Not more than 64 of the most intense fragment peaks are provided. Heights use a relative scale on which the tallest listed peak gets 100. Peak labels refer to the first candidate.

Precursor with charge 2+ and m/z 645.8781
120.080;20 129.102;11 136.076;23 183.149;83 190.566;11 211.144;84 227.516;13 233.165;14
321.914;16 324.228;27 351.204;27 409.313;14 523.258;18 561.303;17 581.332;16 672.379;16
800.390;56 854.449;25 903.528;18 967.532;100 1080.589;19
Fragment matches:
y4: 523.258
y7: 854.449
y8: 967.532
b2: 211.144
b3: 324.228
y1-H2O: 129.102
y8-CH4SO: 903.528
a2: 183.149
imm. F: 120.080
Assignment: IPILFLAM(+15.99)QTK (confidence 0.90)
Modified residues: oxidation on M8
Formula: C61H103N13O15S
Explained intensity: 62%
Backbone bonds with an ion: 4 of 10
Neutral mass: 1289.742 Da
Order not fixed by the main ion series: I1-P2, F5-A7, M8-K11

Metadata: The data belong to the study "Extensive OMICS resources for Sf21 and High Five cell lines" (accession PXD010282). Species in the dataset: Spodoptera frugiperda and Trichoplusia ni. Sample conditions: strain: High Five; material: cells; extract: tryptic peptides, high pH reversed-phase prefractionated; method: MaxQuant Andromeda peak list, HCD FTMS. Proteins were proteolysed with trypsin. Fragments with a clear isotope pattern were recalculated as singly charged ions.